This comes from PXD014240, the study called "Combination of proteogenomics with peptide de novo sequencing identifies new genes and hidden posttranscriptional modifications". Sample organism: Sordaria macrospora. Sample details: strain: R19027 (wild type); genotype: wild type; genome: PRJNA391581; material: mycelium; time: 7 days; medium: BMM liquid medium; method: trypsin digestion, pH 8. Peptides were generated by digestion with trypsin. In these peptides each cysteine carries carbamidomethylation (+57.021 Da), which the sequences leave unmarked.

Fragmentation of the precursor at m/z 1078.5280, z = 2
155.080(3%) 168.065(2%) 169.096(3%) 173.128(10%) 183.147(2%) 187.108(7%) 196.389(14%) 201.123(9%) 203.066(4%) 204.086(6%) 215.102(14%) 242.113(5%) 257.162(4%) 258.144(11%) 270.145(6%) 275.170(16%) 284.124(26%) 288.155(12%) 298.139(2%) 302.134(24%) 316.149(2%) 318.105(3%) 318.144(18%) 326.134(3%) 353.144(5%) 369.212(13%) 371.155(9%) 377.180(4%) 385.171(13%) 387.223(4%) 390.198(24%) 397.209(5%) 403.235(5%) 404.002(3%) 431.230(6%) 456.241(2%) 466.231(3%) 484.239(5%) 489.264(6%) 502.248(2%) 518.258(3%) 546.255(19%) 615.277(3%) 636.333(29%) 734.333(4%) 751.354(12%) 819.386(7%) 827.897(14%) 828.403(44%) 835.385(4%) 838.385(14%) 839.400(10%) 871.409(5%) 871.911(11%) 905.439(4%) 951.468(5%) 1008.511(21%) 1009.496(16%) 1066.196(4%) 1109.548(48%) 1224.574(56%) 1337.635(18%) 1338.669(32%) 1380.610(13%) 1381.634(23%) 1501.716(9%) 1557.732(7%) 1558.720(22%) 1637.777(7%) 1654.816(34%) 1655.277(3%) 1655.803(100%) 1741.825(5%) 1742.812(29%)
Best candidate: VN[+0.9840]SISPGYIDTGLSDFVDQK
Confidence: 0.98
Could also be: none in contention
Modified residues: deamidation on N2
Monoisotopic mass: 2155.0321 Da
Error: +4.3 ppm
Matched intensity: 55%
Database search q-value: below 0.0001
From protein: L-xylulose reductase (SMACR_05842, A0A8S8ZL83)
Position in protein: 202-221
Order taken from the database: V1-N2, G7-Y8, Q19-K20
Peak identities:
- PG internal, 155.080
- SI-28 internal, 173.128
- a2, 187.108
- SI internal, 201.123
- N[+0.9840]S internal, 203.066
- b2, 215.102
- SPG internal, 242.113
- y2-18, 257.162
- y2-17, 258.144
- SIS-18 internal, 270.145
- y2, 275.170
- b3-18, 284.124
- SIS internal, 288.155
- N[+0.9840]SI-18 internal, 298.139
- b3, 302.134
- N[+0.9840]SI internal, 316.149
- PGY internal, 318.144
- y3, 390.198
- b4-18, 397.209
- PGYI internal, 431.230
- b5-18, 484.239
- y4, 489.264
- b5, 502.248
- PGYID internal, 546.255
- y5, 636.333
- y6-17, 734.333
- y6, 751.354
- b8, 819.386
- y15^2, 827.897
- y7, 838.385
- y16^2, 871.409
- y8, 951.468
- y9, 1008.511
- y10, 1109.548
- y11, 1224.574
- y12, 1337.635
- y14, 1557.732
- y15-17, 1637.777
- y15, 1654.816
- y16, 1741.825